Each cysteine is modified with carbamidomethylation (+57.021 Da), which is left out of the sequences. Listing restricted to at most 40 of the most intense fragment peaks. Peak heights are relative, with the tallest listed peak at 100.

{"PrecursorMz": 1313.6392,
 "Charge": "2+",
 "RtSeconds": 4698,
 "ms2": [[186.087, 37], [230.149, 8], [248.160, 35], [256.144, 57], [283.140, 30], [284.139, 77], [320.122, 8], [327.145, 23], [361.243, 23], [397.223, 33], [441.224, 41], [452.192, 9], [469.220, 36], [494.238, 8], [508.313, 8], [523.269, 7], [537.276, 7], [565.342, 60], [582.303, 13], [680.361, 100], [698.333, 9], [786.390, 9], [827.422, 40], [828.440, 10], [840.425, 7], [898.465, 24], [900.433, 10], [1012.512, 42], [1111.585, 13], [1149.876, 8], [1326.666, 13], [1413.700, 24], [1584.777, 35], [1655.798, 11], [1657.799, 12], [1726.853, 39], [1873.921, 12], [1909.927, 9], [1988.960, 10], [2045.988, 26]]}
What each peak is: 248.160 -> y2, 361.243 -> y3, 508.313 -> y4, 565.342 -> y5, 680.361 -> y6, 827.422 -> y7, 898.465 -> y8, 1012.512 -> y9, 1111.585 -> y10, 1326.666 -> y12, 1413.700 -> y13, 1584.777 -> y15, 1655.798 -> y16, 1726.853 -> y17, 1873.921 -> y18, 186.087 -> b2, 283.140 -> b3, 469.220 -> b4, 582.303 -> b5, 900.433 -> b8, 230.149 -> y2-18, 452.192 -> b4-17, 441.224 -> a4, 256.144 -> internal-PW-28, 284.139 -> internal-PW, 320.122 -> internal-FN[+0.9840]G, 397.223 -> internal-PWL
Sequences that fit:
#1 ANPWLGNFAAGNSSQVNAFN[+0.9840]GFITK - 99%
Calculated mass: 2625.2612 Da
Error: +1.0 ppm
Measured neutral mass: 2625.264 Da

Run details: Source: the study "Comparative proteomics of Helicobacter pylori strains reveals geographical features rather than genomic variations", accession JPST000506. Conditions of this sample: organism: Helicobacter pylori. Protease used: trypsin.